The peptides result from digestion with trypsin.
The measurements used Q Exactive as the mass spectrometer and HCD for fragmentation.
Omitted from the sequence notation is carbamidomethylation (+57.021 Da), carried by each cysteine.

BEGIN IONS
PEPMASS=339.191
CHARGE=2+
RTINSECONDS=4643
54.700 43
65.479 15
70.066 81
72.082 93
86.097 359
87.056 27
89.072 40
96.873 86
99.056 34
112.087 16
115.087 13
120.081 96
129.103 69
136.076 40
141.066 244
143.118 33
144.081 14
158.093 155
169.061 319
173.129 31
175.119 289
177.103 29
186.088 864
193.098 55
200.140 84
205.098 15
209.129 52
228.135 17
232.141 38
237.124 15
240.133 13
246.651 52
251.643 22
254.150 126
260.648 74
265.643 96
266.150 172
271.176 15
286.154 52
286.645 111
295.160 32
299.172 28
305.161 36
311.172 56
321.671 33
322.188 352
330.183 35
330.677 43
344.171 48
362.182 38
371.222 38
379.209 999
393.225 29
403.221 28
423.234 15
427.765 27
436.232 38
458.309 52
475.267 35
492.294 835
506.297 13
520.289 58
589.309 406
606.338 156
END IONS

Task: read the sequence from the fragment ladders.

At charge 2+, a precursor m/z of 339.191 gives a neutral mass of 676.367 Da.

With water plus a proton (19.018) as the starting point, the y ladder from the C-terminus reads:
y1 175.119: +156.101 = R
y2 232.141: +57.022 = G
y3 379.209: +147.068 = F
y? 606.338: +227.129 = a gap (could be A + R, or L/I + N, or Q + V, in either order)
Delta mass, final y ion to intact peptide (MH+): 71.04 = A

With a proton (1.007) as the starting point, the b ladder from the N-terminus reads:
b? 228.135: +227.128 = a gap (could be A + R, or L/I + N, or Q + V, in either order)
b? 299.172: +71.037 = A
Gap from the last b ion to MH+ - H2O: 360.19 = a stretch that the mass alone does not identify

b 228.135 plus y 606.338 differs from the neutral mass plus two protons by 156.09 = a gap (could be R, or G + V, in either order)

Putting the steps together: A<gap 156.09>AFGR. This is not a full sequence.

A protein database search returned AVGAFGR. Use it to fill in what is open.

Gap 156.09 -> VG (156.090)
The peptide's calculated mass is 676.366 Da.

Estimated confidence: 0.95
Ion assignments: y3 at 379.209, y6-NH3 at 589.309, y1 at 175.119, y6 at 606.338, y1-NH3 at 158.093, imm F at 120.081, imm V at 72.082, a3 at 200.140, precursor-NH3^2 at 330.677, y2 at 232.141, y3-NH3 at 362.182, precursor-H2O^2 at 330.183, a2 at 143.118, y6-NH3^2 at 295.160, b4 at 299.172, b3 at 228.135, imm R-NH3 at 112.087, a4 at 271.176